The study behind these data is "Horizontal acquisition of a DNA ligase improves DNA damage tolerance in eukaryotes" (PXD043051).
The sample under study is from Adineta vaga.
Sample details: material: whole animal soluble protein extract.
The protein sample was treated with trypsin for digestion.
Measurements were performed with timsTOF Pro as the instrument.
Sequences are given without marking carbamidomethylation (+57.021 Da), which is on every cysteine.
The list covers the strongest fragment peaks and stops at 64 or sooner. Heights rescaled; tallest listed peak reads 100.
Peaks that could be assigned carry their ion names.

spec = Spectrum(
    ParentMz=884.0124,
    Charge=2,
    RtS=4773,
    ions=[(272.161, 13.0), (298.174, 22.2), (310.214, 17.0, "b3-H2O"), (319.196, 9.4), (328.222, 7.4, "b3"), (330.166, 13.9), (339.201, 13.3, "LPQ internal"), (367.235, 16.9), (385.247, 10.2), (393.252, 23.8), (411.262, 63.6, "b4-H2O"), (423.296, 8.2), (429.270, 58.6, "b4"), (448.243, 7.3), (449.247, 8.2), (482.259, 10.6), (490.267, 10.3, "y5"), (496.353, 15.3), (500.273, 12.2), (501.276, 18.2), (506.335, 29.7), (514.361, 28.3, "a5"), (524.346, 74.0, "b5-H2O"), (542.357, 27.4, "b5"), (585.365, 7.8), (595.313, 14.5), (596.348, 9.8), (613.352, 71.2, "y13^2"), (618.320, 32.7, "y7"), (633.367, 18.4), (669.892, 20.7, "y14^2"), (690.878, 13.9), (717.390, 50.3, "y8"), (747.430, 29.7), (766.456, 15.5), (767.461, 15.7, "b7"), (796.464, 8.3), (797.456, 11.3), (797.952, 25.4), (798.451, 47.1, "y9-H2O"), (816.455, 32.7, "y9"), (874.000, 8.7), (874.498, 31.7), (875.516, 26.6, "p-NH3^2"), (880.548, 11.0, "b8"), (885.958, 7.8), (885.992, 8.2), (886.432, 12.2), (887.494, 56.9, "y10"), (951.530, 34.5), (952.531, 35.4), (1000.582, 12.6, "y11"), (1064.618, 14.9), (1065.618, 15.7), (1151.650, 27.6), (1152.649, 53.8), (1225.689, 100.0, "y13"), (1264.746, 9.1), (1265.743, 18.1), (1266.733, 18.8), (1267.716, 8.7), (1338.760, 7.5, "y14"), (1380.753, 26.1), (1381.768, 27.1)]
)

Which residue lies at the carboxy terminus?
K = lysine.

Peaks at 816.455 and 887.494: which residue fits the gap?
Spacing 71.039 -> alanine (A), residue mass 71.037.

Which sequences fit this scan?
LTLTLPQIAVVGAQSAGK, 90%

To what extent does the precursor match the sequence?
The calculated m/z equals 884.0224; accordingly, the error equals -11.3 ppm.

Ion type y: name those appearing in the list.
y5, y7, y8, y9, y10, y11, y13 and y14.

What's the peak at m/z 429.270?
m/z 429.270 is b4: the first 4 residues (LTLT), charge 1+.